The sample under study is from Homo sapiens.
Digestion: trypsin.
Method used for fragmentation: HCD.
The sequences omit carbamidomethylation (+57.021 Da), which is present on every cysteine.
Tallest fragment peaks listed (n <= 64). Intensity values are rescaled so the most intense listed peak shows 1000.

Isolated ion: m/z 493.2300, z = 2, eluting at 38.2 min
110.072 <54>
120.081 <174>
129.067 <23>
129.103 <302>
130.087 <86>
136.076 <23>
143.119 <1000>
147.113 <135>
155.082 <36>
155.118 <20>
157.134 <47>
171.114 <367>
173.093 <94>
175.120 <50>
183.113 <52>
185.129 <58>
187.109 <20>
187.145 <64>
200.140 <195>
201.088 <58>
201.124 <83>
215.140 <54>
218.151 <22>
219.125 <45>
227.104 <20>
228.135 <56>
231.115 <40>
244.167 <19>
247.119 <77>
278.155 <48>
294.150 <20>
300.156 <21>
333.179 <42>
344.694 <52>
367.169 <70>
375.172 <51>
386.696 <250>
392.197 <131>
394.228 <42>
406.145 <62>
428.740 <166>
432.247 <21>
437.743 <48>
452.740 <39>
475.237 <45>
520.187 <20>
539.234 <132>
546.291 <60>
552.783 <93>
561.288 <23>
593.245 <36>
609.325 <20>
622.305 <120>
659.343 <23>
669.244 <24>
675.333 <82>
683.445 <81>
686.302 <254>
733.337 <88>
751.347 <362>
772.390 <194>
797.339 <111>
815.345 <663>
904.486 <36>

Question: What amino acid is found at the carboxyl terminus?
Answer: K, lysine.

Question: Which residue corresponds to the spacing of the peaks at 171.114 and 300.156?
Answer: The two peaks differ by 129.042; this matches glutamate (E), residue mass 129.043.

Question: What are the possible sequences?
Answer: AVEFM[Oxidation]NMK (confidence 0.99)

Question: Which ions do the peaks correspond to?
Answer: 120.081 Imm-F, 129.103 y1-H2O, 130.087 y1-NH3, 143.119 a2, 147.113 y1, 171.114 b2, 278.155 y2, 300.156 b3, 375.172 y3-NH3, 392.197 y3, 475.237 y4-CH4SO, 539.234 y4, 622.305 y5-CH4SO, 686.302 y5, 751.347 y6-CH4SO, 797.339 y6-H2O, 815.345 y6